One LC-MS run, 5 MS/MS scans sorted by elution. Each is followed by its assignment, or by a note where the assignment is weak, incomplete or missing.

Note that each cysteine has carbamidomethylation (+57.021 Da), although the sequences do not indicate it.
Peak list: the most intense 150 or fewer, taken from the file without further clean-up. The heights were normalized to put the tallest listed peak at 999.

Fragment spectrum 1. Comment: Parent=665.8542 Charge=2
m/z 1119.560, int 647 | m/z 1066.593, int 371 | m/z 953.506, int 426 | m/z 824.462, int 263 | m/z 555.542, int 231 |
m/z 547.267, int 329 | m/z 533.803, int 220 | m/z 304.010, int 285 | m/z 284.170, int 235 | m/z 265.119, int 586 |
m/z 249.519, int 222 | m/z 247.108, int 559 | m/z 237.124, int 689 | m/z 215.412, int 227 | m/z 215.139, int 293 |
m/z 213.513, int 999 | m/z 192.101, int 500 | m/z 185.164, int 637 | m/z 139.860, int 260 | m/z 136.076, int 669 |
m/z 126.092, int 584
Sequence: YTLEEIQK(ac)HK
How sure: 0.90
Next best: none in contention
Monoisotopic mass: 1329.6929 Da | Protein's organism: Mus musculus | Specificity: one end was not made by the enzyme
Annotated peaks:
- 284.17: y2
- 824.46: y6
- 953.51: y7
- 1066.59: y8
- 533.80: y8++
- 265.12: b2
- 247.11: b2-H2O
- 237.12: a2
- 215.14: int TL
- 126.09: immonium K(ac)-NH3
- 136.08: immonium Y

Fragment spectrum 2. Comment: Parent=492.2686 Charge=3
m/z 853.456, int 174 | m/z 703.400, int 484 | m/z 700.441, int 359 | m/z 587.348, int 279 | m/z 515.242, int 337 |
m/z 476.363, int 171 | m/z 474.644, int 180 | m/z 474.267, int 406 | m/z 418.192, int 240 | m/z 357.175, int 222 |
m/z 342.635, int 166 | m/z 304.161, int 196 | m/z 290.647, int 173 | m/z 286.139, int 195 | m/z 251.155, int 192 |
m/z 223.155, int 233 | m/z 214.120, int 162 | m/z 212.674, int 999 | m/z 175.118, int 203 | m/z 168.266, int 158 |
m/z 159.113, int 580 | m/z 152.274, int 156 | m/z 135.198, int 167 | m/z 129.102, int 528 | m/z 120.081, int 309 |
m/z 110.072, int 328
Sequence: SKSDPIM(ox)LLK(prop)DR
How sure: 0.90
Next best: none in contention
Monoisotopic mass: 1473.7861 Da | Protein's organism: Mus musculus
Annotated peaks:
- 175.12: y1
- 474.27: y3
- 587.35: y4
- 700.44: y5
- 418.19: b4
- 515.24: b5
- 286.14: b3-NH3

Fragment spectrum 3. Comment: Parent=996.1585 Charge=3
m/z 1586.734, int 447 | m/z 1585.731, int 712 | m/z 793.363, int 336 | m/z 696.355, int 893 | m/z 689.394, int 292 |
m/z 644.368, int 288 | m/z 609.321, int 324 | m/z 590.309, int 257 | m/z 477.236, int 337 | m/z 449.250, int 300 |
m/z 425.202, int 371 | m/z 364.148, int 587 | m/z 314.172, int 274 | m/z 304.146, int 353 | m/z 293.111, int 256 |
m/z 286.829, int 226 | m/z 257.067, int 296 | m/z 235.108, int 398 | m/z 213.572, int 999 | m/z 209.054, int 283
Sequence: YAELLVSQGVVNQPEYEEEISK(prop)YDK
How sure: 0.40
Next best: none in contention
Annotated peaks:
- 425.20: y3
- 609.32: y4
- 696.36: y5
- 1585.73: y12
- 793.36: y12++
- 235.11: b2
- 364.15: b3
- 477.24: b4
- 590.31: b5
- 689.39: b6
- 293.11: int EY
- 314.17: int AEL
- 1586.73: y12 M+1

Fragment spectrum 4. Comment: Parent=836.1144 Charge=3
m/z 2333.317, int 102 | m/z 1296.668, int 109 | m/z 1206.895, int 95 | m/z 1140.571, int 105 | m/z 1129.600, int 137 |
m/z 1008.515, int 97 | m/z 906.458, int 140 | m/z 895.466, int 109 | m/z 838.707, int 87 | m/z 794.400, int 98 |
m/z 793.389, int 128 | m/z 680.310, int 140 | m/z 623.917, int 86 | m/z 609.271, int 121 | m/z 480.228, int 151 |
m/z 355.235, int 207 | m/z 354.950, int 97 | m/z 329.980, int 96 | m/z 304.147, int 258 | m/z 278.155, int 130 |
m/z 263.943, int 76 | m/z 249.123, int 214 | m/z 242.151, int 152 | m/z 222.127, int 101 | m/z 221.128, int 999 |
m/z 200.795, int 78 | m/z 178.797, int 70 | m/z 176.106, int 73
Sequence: TFGK(prop)LLVEHQGVSFLLAEMAMK isolated at M+1
How sure: 0.40
Next best: none in contention
Annotated peaks:
- 278.16: y2
- 480.23: y4
- 609.27: y5
- 680.31: y6
- 793.39: y7
- 1140.57: y10
- 1296.67: y12
- 895.47: y16++
- 249.12: b2
- 221.13: a2
- 242.15: int GK(prop)
- 355.24: int GK(prop)L
- 794.40: y7 M+1

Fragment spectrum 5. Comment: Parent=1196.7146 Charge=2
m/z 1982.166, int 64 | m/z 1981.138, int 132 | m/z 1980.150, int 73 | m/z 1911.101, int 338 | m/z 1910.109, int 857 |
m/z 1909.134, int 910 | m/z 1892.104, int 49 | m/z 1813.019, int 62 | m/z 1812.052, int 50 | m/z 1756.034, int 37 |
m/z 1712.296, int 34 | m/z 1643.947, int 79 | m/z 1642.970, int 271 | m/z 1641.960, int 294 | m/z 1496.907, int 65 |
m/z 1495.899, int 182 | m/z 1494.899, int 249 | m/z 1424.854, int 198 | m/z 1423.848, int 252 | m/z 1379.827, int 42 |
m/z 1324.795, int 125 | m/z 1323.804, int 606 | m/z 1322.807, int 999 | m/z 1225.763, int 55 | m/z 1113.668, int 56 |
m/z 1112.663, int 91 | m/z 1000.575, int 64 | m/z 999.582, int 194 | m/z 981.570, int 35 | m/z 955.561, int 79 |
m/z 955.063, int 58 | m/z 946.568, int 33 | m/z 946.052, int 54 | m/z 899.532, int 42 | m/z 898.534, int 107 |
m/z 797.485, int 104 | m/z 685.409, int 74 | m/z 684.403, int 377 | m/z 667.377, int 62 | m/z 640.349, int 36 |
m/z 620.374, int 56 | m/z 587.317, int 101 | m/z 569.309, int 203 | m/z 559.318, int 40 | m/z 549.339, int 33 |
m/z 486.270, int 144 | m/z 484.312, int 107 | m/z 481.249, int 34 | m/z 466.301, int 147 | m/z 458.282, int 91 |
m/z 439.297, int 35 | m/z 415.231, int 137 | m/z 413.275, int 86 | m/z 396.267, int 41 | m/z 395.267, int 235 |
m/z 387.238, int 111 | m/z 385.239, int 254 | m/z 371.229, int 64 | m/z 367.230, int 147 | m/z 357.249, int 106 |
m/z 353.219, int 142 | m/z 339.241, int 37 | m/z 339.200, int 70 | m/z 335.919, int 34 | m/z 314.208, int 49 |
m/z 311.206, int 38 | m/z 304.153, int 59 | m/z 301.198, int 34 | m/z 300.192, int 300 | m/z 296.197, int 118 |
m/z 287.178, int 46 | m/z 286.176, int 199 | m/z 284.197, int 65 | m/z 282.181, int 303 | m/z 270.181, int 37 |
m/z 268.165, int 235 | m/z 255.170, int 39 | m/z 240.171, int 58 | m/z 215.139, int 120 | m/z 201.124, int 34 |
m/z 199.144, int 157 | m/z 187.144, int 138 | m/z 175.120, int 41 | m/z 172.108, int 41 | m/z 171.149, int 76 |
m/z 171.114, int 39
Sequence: VVTIAPGLFATPLLTTLPEK(prop)VR
How sure: 0.90
Next best: none in contention
Monoisotopic mass: 2391.4141 Da | Protein's organism: Mus musculus
Annotated peaks:
- 175.12: y1
- 684.40: y5
- 797.49: y6
- 999.58: y8
- 1112.66: y9
- 1225.76: y10
- 1322.81: y11
- 1423.85: y12
- 1641.96: y14
- 1812.05: y16
- 1909.13: y17
- 955.06: y17++
- 1980.15: y18
- 199.14: b2
- 300.19: b3
- 413.28: b4
- 484.31: b5
- 898.53: b9
- 1494.90: b15
- 667.38: y5-NH3
- 981.57: y8-H2O
- 1892.10: y17-NH3
- 946.05: y17-H2O++
- 282.18: b3-H2O
- 395.27: b4-H2O
- 466.30: b5-H2O
- 620.37: b7-H2O
- 171.15: a2
- 171.11: int GL
- 187.14: int TI-CO
- 201.12: int VT
- 215.14: int TI
- 268.17: int PGL
- 284.20: int K(prop)V
- 286.18: int TIA
- 296.20: int VTI-H2O
- 314.21: int VTI
- 339.20: int IAPG
- 415.23: int PGLF
- 486.27: int PGLFA
- 587.32: int PGLFAT
- 287.18: int TIA M+1
- 301.20: b3 M+1
- 396.27: b4-H2O M+1
- 685.41: y5 M+1
- 899.53: b9 M+1
- 955.56: y17++ M+1
- 1113.67: y9 M+1
- 1323.80: y11 M+1
- 1424.85: y12 M+1
- 1495.90: b15 M+1
- 1496.91: b15 M+2
- 1642.97: y14 M+1
- 1981.14: y18 M+1

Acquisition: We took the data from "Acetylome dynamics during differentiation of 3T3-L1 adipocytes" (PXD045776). Sample organism: Mus musculus. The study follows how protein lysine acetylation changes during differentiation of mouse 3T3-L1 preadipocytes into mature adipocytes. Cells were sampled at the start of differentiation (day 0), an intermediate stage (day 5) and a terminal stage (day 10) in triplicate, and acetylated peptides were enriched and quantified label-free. Sample conditions: strain: 3T3-L1; material: differentiating adipocyte cells; extract: acetyl-lysine peptide immunoaffinity enrichment. Proteins were proteolysed with trypsin. Measured on Q Exactive HF.